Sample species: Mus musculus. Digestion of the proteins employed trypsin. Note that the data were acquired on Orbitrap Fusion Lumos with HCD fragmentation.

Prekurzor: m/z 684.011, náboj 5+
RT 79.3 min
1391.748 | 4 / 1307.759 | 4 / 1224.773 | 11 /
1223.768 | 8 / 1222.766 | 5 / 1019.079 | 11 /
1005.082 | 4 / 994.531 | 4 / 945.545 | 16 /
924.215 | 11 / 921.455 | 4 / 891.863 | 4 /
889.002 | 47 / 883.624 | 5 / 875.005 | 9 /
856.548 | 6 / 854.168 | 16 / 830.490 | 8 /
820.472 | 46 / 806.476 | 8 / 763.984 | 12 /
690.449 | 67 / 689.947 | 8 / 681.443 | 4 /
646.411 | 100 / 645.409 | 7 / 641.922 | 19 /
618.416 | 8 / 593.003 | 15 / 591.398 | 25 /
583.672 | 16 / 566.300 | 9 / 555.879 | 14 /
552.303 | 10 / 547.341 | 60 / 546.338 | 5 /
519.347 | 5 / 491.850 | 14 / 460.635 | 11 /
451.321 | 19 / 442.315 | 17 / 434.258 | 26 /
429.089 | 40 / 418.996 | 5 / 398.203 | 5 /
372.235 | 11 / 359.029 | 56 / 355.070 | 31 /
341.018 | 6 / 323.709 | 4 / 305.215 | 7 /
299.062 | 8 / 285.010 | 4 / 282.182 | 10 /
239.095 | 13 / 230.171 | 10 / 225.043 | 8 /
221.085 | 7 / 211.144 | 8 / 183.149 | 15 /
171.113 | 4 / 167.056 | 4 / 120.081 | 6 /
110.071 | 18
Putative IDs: {"[TMTpro]-ELVPIAAQLDREHLFPTAQVK[TMTpro]K[TMTpro]": 0.99}
Molecular formula: C138[13C]21H262N34[15N]6O41
Theoretical neutral mass: 3415.0173 Da
Share of listed intensity explained: 67%
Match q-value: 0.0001
Protein's organism: Mus musculus
Order not shown by the fragments: A7-E12
Identified fragments: 110.071 (immonium H); 120.081 (immonium F); 183.149 (PI-CO internal); 211.144 (PI internal); 282.182 (PIA internal); 305.215 (cleaved tag); 398.203 (PTAQ internal); 434.258 (b1); 442.315 (y2²⁺); 451.321 (y1); 460.635 (y7³⁺); 491.850 (y3²⁺); 519.347 (a2); 547.341 (b2); 555.879 (y4²⁺); 591.398 (y5²⁺); 593.003 (b13³⁺); 618.416 (a3); 641.922 (y6²⁺); 646.411 (b3); 681.443 (y7-H2O²⁺); 690.449 (y7²⁺); 763.984 (y8²⁺); 820.472 (b12²⁺); 830.490 (y16³⁺); 854.168 (y17³⁺); 856.548 (b5); 883.624 (y2); 889.002 (b13²⁺); 891.863 (y18³⁺); 924.215 (y19³⁺); 945.545 (b14²⁺); 1019.079 (b15²⁺)